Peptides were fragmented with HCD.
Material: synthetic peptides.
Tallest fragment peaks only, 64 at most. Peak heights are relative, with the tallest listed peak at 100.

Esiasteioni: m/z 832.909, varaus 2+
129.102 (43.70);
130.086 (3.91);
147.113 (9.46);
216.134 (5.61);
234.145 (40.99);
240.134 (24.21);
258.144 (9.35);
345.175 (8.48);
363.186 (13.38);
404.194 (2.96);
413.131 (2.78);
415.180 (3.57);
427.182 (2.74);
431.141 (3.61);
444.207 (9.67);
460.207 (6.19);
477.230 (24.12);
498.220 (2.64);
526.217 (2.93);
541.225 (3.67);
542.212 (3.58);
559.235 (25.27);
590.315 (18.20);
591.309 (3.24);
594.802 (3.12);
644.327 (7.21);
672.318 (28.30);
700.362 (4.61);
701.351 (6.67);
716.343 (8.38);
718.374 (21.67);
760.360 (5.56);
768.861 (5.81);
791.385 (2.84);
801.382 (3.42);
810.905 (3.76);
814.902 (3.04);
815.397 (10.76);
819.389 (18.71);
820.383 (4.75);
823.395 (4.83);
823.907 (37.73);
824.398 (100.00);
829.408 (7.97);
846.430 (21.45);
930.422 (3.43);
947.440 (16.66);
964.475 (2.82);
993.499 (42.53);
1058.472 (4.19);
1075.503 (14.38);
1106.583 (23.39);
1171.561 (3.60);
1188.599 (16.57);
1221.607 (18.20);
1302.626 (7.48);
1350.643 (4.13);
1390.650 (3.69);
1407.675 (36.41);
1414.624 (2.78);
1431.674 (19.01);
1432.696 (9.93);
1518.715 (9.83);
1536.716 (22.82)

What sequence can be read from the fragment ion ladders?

Precursor at m/z 832.909 and 2+, hence neutral mass 1663.803 Da.

The y series is read from the C-terminus and starts from water plus a proton (19.018):
y1 147.113: +128.095 = K
y2 234.145: +87.032 = S
y3 363.186: +129.041 = E
y4 477.230: +114.044 = N
y5 590.315: +113.085 = L/I
y6 718.374: +128.059 = Q
y7 846.430: +128.056 = Q
y8 993.499: +147.069 = F
y9 1106.583: +113.084 = L/I
y10 1221.607: +115.024 = D
y11 1350.643: +129.036 = E
y12 1407.675: +57.032 = G
y13 1536.716: +129.041 = E
MH+ exceeds the last y ion by 128.09, corresponding to K

b ladder (N-terminus first), start = proton (1.007):
b2 258.144: +257.137 = perhaps E + K, or R + T (order unknown)
b ion 444.207: +186.063 = perhaps W, or A + D, or E + G (order unknown)
b ion 559.235: +115.028 = D
b ion 672.318: +113.083 = L/I
b ion 819.389: +147.071 = F
b ion 947.440: +128.051 = Q
b ion 1075.503: +128.063 = Q
b ion 1188.599: +113.096 = L/I
b ion 1302.626: +114.027 = N
b ion 1431.674: +129.048 = E
b ion 1518.715: +87.041 = S
The whole peptide (MH+ - H2O) lies 128.09 above the last b ion, matching K

It matches KEGEDIFQQLNESK, which is 1663.805 Da by calculation. The mass differences alone cannot distinguish L from I.

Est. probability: 99%
Assigned peaks: 147.113 (y1) | 234.145 (y2) | 363.186 (y3) | 477.230 (y4) | 590.315 (y5) | 718.374 (y6) | 846.430 (y7) | 993.499 (y8) | 1106.583 (y9) | 1221.607 (y10) | 1350.643 (y11) | 1407.675 (y12) | 1536.716 (y13) | 768.861 (y13²⁺) | 258.144 (b2) | 444.207 (b4) | 559.235 (b5) | 672.318 (b6) | 819.389 (b7) | 947.440 (b8) | 1075.503 (b9) | 1188.599 (b10) | 594.802 (b10²⁺) | 1302.626 (b11) | 1431.674 (b12) | 716.343 (b12²⁺) | 1518.715 (b13) | 129.102 (y1-H2O) | 130.086 (y1-NH3) | 216.134 (y2-H2O) | 345.175 (y3-H2O) | 460.207 (y4-NH3) | 700.362 (y6-H2O) | 701.351 (y6-NH3) | 829.408 (y7-NH3) | 1390.650 (y12-NH3) | 240.134 (b2-H2O) | 427.182 (b4-NH3) | 541.225 (b5-H2O) | 542.212 (b5-NH3) | 801.382 (b7-H2O) | 930.422 (b8-NH3) | 1058.472 (b9-NH3) | 1171.561 (b10-NH3) | 644.327 (a6) | 823.907 (p-H2O²⁺) | 824.398 (p-NH3²⁺) | 404.194 (int. FQQ) | 415.180 (int. GEDI) | 431.141 (int. EGED)